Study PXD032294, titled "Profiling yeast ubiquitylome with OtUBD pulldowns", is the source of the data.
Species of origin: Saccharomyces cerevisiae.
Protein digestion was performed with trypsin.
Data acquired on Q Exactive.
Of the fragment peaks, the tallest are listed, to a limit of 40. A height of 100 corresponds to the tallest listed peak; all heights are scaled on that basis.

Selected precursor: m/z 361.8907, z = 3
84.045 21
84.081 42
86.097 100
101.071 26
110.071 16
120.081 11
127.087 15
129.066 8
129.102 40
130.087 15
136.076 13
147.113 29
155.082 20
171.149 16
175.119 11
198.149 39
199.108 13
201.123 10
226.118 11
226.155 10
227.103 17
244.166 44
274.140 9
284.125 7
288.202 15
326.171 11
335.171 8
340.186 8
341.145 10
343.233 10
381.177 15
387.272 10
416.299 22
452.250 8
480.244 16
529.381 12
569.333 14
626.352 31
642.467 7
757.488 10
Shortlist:
1. TPQDILLRK (0.90)
PTMs: none
Taxon: Saccharomyces cerevisiae
Residues the ladder does not order: T1-P2, L7-R8
Identified fragments: 147.113 y1 | 416.299 y3 | 529.381 y4 | 642.467 y5 | 757.488 y6 | 199.108 b2 | 129.102 y1-H2O | 130.087 y1-NH3 | 341.145 internal PQD | 84.045 Q-NH3 immonium | 84.081 K-NH3 immonium | 86.097 L/I immonium | 101.071 Q immonium